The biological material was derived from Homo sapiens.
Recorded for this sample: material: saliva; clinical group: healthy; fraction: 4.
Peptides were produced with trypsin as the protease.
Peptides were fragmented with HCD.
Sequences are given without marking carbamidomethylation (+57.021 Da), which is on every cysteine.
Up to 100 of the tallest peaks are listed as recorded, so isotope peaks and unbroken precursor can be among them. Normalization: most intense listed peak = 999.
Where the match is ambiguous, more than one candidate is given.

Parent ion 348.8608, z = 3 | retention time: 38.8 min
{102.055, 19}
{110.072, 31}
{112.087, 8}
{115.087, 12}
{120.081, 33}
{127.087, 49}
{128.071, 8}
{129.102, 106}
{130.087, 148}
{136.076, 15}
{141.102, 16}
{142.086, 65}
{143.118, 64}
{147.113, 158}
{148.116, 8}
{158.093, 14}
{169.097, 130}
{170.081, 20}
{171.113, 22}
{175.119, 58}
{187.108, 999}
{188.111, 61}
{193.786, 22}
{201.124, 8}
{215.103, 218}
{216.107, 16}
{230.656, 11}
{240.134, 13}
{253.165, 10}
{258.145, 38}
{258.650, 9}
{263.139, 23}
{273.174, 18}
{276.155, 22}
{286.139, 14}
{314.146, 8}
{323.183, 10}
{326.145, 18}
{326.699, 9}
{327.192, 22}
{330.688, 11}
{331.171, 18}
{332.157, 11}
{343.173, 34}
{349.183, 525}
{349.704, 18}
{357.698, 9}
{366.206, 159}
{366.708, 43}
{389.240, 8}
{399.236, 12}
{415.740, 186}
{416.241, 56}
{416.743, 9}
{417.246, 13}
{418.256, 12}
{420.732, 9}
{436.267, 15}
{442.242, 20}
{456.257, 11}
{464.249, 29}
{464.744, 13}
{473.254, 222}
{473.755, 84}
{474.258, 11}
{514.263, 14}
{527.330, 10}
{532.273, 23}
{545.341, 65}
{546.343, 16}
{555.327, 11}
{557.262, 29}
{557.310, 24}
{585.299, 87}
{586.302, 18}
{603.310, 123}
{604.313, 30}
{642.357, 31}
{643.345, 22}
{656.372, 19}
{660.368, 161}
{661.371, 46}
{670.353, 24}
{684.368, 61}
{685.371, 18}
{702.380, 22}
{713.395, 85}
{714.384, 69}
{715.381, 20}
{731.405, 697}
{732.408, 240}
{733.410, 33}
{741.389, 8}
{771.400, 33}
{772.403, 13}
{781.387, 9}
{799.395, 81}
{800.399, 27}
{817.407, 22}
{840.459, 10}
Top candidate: VDVAN[Deamidated]RLEK
Confidence: very strong
Other candidates: -
Modified residues: deamidation on N5
Formula: C44H77N13O16
Theoretical neutral mass: 1043.5611 Da
Share of listed intensity explained: 69%
Cleavages seen: 8 of 8
Precursor neutral mass: 1043.561 Da
Annotated peaks: 102.06 imm(E) | 112.09 imm(R-NH3) | 129.10 y1-H2O | 130.09 y1-NH3 | 143.12 int(VA-CO) | 147.11 y1 | 148.12 y1 13C | 171.11 int(VA) | 187.11 a2 | 188.11 a2 13C | 215.10 b2 | 216.11 b2 13C | 258.15 y2-H2O | 273.17 y4 2+ | 276.16 y2 | 286.14 int(DVA) | 330.69 y5 2+ | 343.17 int(AN[Deamidated]R) | 366.21 y6 2+ | 366.71 y6 2+ 13C | 389.24 y3 | 399.24 int(RLE) | 415.74 y7 2+ | 416.24 y7 2+ 13C | 416.74 y7 2+ 13C2 | 442.24 int(VAN[Deamidated]R) | 456.26 int(AN[Deamidated]RL) | 464.25 y8-H2O 2+ | 464.74 y8-NH3 2+ | 473.25 y8 2+ | 473.76 y8 2+ 13C | 474.26 y8 2+ 13C2 | 514.26 int(N[Deamidated]RLE) | 527.33 y4-H2O | 545.34 y4 | 546.34 y4 13C | 642.36 y5-H2O | 643.35 y5-NH3 | 660.37 y5 | 661.37 y5 13C | 713.40 y6-H2O | 714.38 y6-NH3 | 715.38 y6-NH3 13C | 731.41 y6 | 732.41 y6 13C | 733.41 y6 13C2